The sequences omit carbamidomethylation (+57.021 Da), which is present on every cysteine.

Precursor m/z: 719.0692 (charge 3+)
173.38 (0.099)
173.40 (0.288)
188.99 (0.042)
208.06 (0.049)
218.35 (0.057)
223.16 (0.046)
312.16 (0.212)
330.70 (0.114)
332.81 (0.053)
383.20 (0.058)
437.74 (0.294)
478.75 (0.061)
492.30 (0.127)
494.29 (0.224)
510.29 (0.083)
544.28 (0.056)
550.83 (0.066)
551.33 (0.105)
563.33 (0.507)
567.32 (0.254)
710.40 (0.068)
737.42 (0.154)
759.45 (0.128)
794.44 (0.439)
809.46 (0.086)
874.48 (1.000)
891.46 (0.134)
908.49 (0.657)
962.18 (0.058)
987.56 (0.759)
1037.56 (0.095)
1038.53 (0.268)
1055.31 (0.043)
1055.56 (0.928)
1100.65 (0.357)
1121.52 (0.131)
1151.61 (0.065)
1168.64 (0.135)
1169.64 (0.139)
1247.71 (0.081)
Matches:
1. HILQAPVDLLFNGGIGTYVK	very strong, 99%
Modifications: none; Calculated monoisotopic mass: 2154.1837 Da; Error: +0.9 ppm; Intensity explained: 84%; Cleavages seen: 12 of 19; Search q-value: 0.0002; Source protein: NAD-specific glutamate dehydrogenase (gdhB, A0A0D8FYP6); Taxon: Ferrimicrobium acidiphilum; Precursor neutral mass: 2154.186 Da; Residues the ladder does not order: H1-Q4, G14-I15, T17-K20
Fragment annotation:
- internal-PVD, 312.16
- b6++, 330.70
- internal-APVD, 383.20
- b8++, 437.74
- b4, 492.30
- b9++, 494.29
- y4, 510.29
- b10++, 550.83
- b5, 563.33
- y5, 567.32
- y7, 737.42
- b7, 759.45
- y8, 794.44
- b8, 874.48
- y9-NH3, 891.46
- y9, 908.49
- b9, 987.56
- y10-NH3, 1038.53
- y10, 1055.56
- b10, 1100.65
- y11-NH3, 1151.61
- y11, 1168.64
- y11 isotope, 1169.64
- b11, 1247.71

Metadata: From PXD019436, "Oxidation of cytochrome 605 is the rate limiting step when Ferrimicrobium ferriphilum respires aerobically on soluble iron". The material is from Ferrimicrobium acidiphilum DSM 19497. Recorded for this sample: run type: fraction series; strain: DSM 19497; material: cells; fraction: basic reverse phase fraction 07. The proteins had been digested by trypsin. Instrument = Orbitrap Fusion; fragmentation = HCD.